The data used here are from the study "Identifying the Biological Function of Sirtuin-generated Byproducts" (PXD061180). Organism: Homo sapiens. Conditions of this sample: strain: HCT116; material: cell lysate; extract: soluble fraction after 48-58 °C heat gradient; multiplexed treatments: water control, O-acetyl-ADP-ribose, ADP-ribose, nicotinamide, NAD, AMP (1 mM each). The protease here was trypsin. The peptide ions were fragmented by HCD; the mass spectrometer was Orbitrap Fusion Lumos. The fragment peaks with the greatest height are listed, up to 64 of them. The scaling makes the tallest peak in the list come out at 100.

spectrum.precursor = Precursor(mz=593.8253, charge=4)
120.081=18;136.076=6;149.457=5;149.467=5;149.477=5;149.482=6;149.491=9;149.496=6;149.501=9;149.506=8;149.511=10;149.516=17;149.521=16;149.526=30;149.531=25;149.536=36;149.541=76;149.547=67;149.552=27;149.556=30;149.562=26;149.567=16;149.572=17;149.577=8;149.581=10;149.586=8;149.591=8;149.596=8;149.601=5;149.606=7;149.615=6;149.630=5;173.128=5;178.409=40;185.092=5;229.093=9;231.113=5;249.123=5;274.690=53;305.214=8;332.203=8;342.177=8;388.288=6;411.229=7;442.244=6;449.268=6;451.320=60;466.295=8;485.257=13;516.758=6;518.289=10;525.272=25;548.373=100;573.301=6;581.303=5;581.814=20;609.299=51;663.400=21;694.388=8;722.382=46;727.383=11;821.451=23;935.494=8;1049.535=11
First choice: (tmtpro)-SGC(cam)IVNNLAEFTVDPK(tmtpro)
How sure: 0.99
Mods: a TMTpro tag on the N-terminus, carbamidomethylation on C3 and a TMTpro tag on K16
Molecular formula: C92[13C]14H172N22[15N]4O32S
Calculated monoisotopic mass: 2371.2703 Da
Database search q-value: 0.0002
Protein's organism: Homo sapiens
Neutral mass: 2371.272 Da
Stretches of unproven order: S1-G2, L8-V13
Identified fragments: 120.081 [immonium F], 274.690 [y2++], 305.214 [intact tag], 332.203 [y3++], 342.177 [internal NNL], 449.268 [b2], 451.320 [y1], 548.373 [y2], 581.303 [a3], 609.299 [b3], 663.400 [y3], 694.388 [a4], 722.382 [b4], 821.451 [b5], 935.494 [b6], 1049.535 [b7]